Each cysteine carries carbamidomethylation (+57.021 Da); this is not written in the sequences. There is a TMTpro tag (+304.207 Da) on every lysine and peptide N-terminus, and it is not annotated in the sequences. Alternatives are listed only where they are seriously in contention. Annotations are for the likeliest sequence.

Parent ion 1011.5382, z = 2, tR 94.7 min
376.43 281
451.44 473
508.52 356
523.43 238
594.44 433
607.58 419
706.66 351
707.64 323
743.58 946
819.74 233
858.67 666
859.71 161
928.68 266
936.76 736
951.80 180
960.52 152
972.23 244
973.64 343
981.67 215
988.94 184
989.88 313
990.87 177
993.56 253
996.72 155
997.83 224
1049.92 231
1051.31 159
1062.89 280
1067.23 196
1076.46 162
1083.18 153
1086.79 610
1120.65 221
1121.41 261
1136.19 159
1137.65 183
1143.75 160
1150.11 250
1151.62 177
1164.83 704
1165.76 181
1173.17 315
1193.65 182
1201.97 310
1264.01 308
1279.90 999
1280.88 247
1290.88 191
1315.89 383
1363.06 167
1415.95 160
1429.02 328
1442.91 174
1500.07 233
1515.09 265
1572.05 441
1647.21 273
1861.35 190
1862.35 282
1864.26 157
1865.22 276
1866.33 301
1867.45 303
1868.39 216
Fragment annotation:
451.44,y_1 +K
743.58,y_3 +YE
858.67,y_4 +D
973.64,y_5 +D
1086.79,y_6 +L
1201.97,y_7 +D
1315.89,y_8 +N
1429.02,y_9 +L
1500.07,y_10 +A
1647.21,y_11 +F
376.43,b_1 +A
523.43,b_2 +F
594.44,b_3 +A
936.76,b_6 +LND
1049.92,b_7 +L
1164.83,b_8 +D
1279.90,b_9 +D
1442.91,b_10 +Y
1572.05,b_11 +E
859.71,y_4 13C
1165.76,b_8 13C
1280.88,b_9 13C
Possible identities:
#1 AFALNDLDDYEK (confident)
Chemical formula: C79[13C]14H142N16[15N]4O29
Monoisotopic mass: 2021.0603 Da
Backbone bonds with an ion: 11 of 11
Source protein: Tubulin--tyrosine ligase-like protein 12 (TTLL12, Q14166)
Organism: Homo sapiens
Precursor neutral mass: 2021.062 Da
Order not fixed by the main ion series: none

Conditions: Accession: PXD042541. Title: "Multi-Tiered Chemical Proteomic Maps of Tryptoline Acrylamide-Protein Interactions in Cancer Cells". The sample was taken from Homo sapiens. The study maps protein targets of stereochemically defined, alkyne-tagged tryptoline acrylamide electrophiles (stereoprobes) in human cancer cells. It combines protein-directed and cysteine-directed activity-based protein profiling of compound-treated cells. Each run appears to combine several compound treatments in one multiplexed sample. The sample: strain: Ramos; material: cells. Enzyme used for proteolysis: trypsin. Fragmentation was done with CID. Fragment m/z values are accurate only to about 0.5.